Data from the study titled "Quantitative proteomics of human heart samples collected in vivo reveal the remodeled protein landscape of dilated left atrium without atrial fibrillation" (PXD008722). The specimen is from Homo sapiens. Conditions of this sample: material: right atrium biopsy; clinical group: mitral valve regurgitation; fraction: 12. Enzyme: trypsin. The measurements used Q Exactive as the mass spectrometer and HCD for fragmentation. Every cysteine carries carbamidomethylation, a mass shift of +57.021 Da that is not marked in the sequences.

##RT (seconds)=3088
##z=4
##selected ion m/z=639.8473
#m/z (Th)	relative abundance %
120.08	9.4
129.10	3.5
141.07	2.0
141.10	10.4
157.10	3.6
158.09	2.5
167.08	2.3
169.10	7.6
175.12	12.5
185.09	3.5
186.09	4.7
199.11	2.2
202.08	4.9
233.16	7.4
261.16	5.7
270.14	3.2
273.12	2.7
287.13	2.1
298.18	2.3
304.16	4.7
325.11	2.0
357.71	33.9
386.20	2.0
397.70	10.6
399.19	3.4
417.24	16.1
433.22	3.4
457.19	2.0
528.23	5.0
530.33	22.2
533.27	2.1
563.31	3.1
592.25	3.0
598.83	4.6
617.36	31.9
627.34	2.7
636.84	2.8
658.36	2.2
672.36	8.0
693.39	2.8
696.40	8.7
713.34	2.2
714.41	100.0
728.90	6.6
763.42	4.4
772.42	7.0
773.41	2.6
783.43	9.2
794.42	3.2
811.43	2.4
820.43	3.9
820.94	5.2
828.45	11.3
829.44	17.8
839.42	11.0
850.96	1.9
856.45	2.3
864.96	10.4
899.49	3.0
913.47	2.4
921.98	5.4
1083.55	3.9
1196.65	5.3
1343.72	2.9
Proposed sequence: APTEEGKKELLFLSNANPSLLER
Confidence: 99%
Close rivals: -
Modifications: none | Precursor mass error: +0.2 ppm | Bond coverage: 18 of 22 | Protein match: Small ribosomal subunit protein mS29 (DAP3, P51398) | Protein's organism: Homo sapiens | Measured neutral mass: 2555.360 Da
Fragment matches: 175.12 is y1, 304.16 is y2, 417.24 is y3, 530.33 is y4, 617.36 is y5, 714.41 is y6, 357.71 is y6^2+, 828.45 is y7, 899.49 is y8, 169.10 is b2, 270.14 is b3, 399.19 is b4, 528.23 is b5, 713.34 is b7, 1083.55 is b10, 1196.65 is b11, 598.83 is b11^2+, 1343.72 is b12, 672.36 is b12^2+, 728.90 is b13^2+, 772.42 is b14^2+, 829.44 is b15^2+, 864.96 is b16^2+, 921.98 is b17^2+, 158.09 is y1-17, 287.13 is y2-17, 696.40 is y6-18, 811.43 is y7-17, 763.42 is b14-18^2+, 820.43 is b15-18^2+, 820.94 is b15-17^2+, 856.45 is b16-17^2+, 913.47 is b17-17^2+, 141.10 is a2, 157.10 is internal-PS-28, 167.08 is internal-PS-18, 185.09 is internal-PS, 186.09 is internal-NA, 199.11 is internal-PT, 202.08 is internal-SN, 233.16 is internal-LF-28, 261.16 is internal-LF, 273.12 is internal-SNA, 298.18 is internal-PSL, 386.20 is internal-LSNA, 457.19 is internal-PTEE, 120.08 is Imm-F